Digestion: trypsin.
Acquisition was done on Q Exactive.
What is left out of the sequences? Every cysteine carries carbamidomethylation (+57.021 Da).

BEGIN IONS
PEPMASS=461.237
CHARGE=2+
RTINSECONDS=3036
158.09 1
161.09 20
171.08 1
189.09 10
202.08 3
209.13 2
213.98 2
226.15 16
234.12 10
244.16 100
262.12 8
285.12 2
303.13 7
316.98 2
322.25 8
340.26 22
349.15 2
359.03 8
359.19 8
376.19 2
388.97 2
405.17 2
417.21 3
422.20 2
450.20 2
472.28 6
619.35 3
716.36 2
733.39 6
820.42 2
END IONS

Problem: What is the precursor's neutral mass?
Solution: Subtract 1.00728 from the m/z and multiply the result by 2: 920.459 Da.

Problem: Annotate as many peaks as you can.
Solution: {"244.16": "y2 +PK", "359.19": "y3 +D", "472.28": "y4 +I", "619.35": "y5 +F", "733.39": "y6 +N", "820.42": "y7 +S", "189.09": "b2 +TS", "303.13": "b3 +N", "450.20": "b4 +F", "226.15": "y2-H2O", "716.36": "y6-NH3", "171.08": "b2-H2O", "285.12": "b3-H2O", "161.09": "a2", "422.20": "a4", "202.08": "SN internal", "234.12": "NF-CO internal", "262.12": "NF internal", "349.15": "SNF internal", "376.19": "FID internal"}

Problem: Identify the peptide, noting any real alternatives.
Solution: TSNFIDPK (99%)